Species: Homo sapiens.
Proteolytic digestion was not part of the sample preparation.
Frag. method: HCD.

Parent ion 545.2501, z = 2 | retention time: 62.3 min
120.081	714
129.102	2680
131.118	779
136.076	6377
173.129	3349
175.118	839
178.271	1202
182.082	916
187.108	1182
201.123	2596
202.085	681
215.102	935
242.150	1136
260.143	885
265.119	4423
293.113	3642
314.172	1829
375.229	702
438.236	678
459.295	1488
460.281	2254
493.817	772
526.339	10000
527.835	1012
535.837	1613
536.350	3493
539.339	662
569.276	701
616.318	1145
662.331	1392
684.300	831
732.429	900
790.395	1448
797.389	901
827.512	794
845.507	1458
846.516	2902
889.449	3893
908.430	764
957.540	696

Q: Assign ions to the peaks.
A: 182.082 y1, 438.236 y3, 569.276 y4, 684.300 y5, 797.389 y6, 293.113 b2, 908.430 b7, 265.119 a2, 136.076 imm Y

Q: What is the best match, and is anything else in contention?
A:
- YEIDMKQY [99%]

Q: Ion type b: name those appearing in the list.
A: b2 and b7.

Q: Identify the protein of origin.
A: Citron Rho-interacting kinase (CIT, O14578), residues 1752 to 1759.

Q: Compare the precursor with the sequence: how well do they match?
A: Theory gives m/z 545.2497; the error is then +0.7 ppm.

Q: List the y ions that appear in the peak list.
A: y1, y3, y4, y5 and y6.